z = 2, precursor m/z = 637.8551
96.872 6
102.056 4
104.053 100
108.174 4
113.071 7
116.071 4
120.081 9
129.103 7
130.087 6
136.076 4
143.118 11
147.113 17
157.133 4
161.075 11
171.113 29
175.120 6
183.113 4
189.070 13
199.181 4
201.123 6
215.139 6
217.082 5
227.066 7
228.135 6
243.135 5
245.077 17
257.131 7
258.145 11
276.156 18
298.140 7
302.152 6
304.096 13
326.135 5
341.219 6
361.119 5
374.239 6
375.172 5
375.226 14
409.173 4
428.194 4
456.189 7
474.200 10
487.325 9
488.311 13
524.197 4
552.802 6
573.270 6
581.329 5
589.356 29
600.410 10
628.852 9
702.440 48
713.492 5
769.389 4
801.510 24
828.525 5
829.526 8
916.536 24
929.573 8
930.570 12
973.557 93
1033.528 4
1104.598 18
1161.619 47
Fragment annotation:
y1 +K	147.113
y2 +E	276.156
y3 +V	375.226
y4 +L	488.311
y5 +T	589.356
y6 +L	702.440
y7 +V	801.510
y8 +D	916.536
y9 +G	973.557
y10 +M	1104.598
y10(2+)	552.802
y11 +G	1161.619
b2 +LG	171.113
b3 +M	302.152
b5 +GD	474.200
b6 +V	573.270
y1-18	129.103
y1-17	130.087
y2-18	258.145
b5-18	456.189
b8-18	769.389
a2	143.118
prec-18(2+)	628.852
GM-28 internal	161.075
GM internal	189.070
LT internal	215.139
MGD internal	304.096
GMGD internal	361.119
imm(E)	102.056
imm(M)	104.053
Putative IDs:
#1 LGMGDVLTLVEK: 0.99
Modified residues: none; Theoretical neutral mass: 1273.6952 Da; Mass error: +0.4 ppm; Bond coverage: 11 of 11; Peptide ends: one end was not made by the enzyme; Order not shown by the fragments: none

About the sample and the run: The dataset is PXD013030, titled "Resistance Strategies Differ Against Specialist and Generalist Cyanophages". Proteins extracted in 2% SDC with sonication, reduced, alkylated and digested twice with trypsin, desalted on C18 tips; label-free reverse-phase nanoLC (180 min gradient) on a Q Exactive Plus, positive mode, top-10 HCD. Sample details: organism: Synechococcus; treatment: cyanophage infection. Enzyme: trypsin. The experiment used HCD for fragmentation.